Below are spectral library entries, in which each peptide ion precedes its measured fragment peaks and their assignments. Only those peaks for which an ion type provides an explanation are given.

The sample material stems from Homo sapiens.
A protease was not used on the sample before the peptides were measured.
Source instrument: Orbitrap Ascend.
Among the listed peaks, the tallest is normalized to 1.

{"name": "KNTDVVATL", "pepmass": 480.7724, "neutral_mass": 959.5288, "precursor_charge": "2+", "peak_mz": [829.4454, 811.4313, 728.3941, 711.3666, 700.3928, 657.3578, 558.2889, 459.2193, 415.2232, 286.1765, 233.1499, 215.1394, 132.1020], "intensity": [0.259, 0.237, 1.000, 0.168, 0.121, 0.840, 0.587, 0.075, 0.141, 0.306, 0.535, 0.178, 0.238], "annotation": ["b8", "b8-H2O", "b7", "b7-NH3", "y7-H2O", "b6", "b5", "b4", "b8(2+)", "y3-H2O", "y2", "y2-H2O", "y1"]}
Reliability: very high, 99%

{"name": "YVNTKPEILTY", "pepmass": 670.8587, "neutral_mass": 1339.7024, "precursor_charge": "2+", "peak_mz": [1177.6458, 1159.6362, 1141.6255, 1078.5787, 1060.5686, 1058.5884, 1040.5762, 964.5343, 945.5038, 927.4980, 863.4869, 832.4230, 735.3939, 717.3841, 606.3256, 588.3124, 554.3190, 520.7944, 491.2861, 478.2303, 468.2818, 453.2710, 378.2016, 377.1814, 344.1924, 340.1871, 326.1814, 283.1290, 265.1177, 263.1392, 235.1441, 227.1030, 216.0978, 215.1393, 187.1443, 182.0814, 136.0758], "intensity": [0.039, 0.379, 0.165, 0.595, 0.177, 0.794, 0.186, 0.086, 0.590, 0.046, 0.086, 0.098, 0.165, 0.071, 0.088, 0.035, 0.048, 0.045, 0.029, 0.104, 0.045, 0.106, 0.041, 0.106, 0.052, 0.138, 0.031, 0.726, 0.101, 0.220, 1.000, 0.076, 0.029, 0.095, 0.067, 0.325, 0.580], "annotation": ["y10", "b10", "b10-H2O", "y9", "y9-H2O", "b9", "b9-H2O", "y8", "b8", "b8-H2O", "y7", "b7", "y6", "y6-H2O", "b5", "b5-H2O", "int. PEILT", "b9-H2O(2+)", "y4-H2O", "b4", "int. KPEI", "int. PEIL", "y3-H2O", "b3", "int. NTK", "int. PEI", "int. NTK-H2O", "y2", "y2-H2O", "b2", "a2", "int. PE", "int. NT", "int. LT", "int. LT-CO", "y1", "imm. Y"]}
Reliability: very high, 99%